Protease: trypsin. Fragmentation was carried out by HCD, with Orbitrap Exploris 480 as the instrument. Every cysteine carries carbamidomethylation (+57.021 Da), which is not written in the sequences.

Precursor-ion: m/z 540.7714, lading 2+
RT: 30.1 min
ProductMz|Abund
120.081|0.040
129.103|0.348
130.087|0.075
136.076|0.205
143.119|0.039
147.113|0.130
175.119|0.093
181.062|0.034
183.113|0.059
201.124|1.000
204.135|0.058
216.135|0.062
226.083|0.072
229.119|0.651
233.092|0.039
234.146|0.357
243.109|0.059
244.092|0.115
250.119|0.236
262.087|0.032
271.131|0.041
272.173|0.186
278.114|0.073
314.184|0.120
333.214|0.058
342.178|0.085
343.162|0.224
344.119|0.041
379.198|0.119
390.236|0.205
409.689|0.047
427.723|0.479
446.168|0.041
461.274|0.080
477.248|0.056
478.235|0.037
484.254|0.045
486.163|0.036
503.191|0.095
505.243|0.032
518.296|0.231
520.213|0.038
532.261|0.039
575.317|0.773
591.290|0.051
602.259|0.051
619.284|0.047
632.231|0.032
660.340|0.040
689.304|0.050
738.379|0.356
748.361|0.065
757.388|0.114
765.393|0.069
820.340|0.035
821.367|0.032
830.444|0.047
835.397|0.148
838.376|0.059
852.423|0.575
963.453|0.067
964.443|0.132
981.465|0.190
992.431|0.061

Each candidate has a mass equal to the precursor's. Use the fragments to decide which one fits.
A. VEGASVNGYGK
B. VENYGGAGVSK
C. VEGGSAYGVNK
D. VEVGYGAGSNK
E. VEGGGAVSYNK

Pick B, VENYGGAGVSK. Matched b and y ions by option: 5 for A, 12 for B, 6 for C, 4 for D and 6 for E.

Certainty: 0.99
Peak labels: [(147.113, "y1"), (234.146, "y2"), (333.214, "y3"), (390.236, "y4"), (461.274, "y5"), (518.296, "y6"), (575.317, "y7"), (738.379, "y8"), (852.423, "y9"), (981.465, "y10"), (229.119, "b2"), (343.162, "b3"), (129.103, "y1-H2O"), (130.087, "y1-NH3"), (216.135, "y2-H2O"), (835.397, "y9-NH3"), (963.453, "y10-H2O"), (964.443, "y10-NH3"), (602.259, "b6-H2O"), (201.124, "a2"), (532.261, "p-NH3(2+)"), (226.083, "internal EN-H2O"), (243.109, "internal GGAG"), (244.092, "internal EN"), (250.119, "internal NY-CO"), (278.114, "internal NY"), (136.076, "immonium Y")]